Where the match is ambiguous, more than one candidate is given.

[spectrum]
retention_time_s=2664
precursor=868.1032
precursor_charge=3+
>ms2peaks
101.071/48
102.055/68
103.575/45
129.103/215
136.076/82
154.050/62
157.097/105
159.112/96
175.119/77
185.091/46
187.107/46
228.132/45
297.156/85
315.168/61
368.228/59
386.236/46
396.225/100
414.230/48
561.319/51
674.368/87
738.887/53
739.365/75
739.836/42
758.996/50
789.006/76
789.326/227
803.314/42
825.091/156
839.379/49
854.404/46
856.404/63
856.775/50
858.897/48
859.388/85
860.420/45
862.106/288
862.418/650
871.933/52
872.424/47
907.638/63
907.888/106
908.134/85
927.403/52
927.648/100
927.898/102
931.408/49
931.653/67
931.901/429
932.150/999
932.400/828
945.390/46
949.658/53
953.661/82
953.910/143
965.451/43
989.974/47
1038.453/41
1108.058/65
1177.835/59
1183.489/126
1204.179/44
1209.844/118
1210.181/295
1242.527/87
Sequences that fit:
1) ELQPRPFPRPEEHEGEQWKGR | 0.90
Mods: none
Molecular formula: C115H172N36O34
Precursor mass error: +1.6 ppm
Bond coverage: 7 of 20
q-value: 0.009
Order taken from the database: L2-R5, P6-R9, P10-E12, H13-E14, G15-E16, Q17-G20
Peaks accounted for:
101.07 → Q immonium
102.06 → a1
175.12 → y1
561.32 → b9²⁺
674.37 → y5
738.89 → b12²⁺
825.09 → y20³⁺
858.90 → y14-H2O²⁺
862.11 → prec-H2O³⁺
862.42 → prec-NH3³⁺
871.93 → b14²⁺
989.97 → y16²⁺
1108.06 → y18-NH3²⁺

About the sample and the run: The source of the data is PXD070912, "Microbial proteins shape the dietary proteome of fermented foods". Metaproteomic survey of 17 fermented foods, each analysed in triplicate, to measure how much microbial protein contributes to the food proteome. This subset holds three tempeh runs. Conditions of this sample: material: tempeh; extract: SDS lysate, S-Trap tryptic peptides. Cleaved with trypsin. Instrument: Orbitrap Exploris 480, HCD.